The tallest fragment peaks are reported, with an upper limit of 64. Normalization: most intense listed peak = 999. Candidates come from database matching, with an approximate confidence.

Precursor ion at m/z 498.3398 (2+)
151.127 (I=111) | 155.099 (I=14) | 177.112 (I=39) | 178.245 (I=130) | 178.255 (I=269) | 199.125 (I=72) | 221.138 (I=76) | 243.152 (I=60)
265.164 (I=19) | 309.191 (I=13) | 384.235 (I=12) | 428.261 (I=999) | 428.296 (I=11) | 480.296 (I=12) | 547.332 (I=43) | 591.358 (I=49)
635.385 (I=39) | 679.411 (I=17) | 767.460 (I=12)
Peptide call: none found
Neutral mass: 994.665 Da

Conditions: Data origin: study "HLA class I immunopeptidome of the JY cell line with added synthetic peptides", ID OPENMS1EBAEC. The sample is from Homo sapiens. Sample details: strain: JY cell line. The peptides were not produced by a protease digestion step. For these spectra the fragmentation method was CID.